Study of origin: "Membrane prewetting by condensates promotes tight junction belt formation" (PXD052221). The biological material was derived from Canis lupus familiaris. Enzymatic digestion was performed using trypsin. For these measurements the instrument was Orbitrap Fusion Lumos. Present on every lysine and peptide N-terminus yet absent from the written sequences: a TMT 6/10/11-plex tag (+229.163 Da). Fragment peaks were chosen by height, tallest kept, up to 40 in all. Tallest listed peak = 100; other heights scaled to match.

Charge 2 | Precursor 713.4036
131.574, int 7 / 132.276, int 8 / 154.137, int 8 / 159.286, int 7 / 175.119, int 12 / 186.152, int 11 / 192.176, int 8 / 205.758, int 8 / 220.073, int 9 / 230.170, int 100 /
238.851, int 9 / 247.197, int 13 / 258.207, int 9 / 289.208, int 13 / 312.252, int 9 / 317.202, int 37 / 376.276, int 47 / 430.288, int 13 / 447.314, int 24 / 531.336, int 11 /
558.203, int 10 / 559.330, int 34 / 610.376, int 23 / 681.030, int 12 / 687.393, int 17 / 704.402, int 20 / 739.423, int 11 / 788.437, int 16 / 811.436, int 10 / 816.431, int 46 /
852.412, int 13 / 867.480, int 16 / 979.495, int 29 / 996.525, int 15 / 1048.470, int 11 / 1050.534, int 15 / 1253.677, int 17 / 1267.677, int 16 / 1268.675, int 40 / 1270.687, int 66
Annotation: 376.276 y1 | 447.314 y2 | 610.376 y3 | 739.423 y4 | 867.480 y5 | 996.525 y6 | 317.202 b1 | 430.288 b2 | 559.330 b3 | 687.393 b4 | 816.431 b5 | 979.495 b6 | 1050.534 b7 | 289.208 a1 | 531.336 a3 | 788.437 a5 | 704.402 prec-H2O^2 | 230.170 cleaved tag
Putative IDs: {"SLEQEYAK": "high, 99%"}
Theoretical neutral mass: 1424.7917 Da; Error: +0.7 ppm; Bond coverage: 7 of 7; Order not fixed by the main ion series: none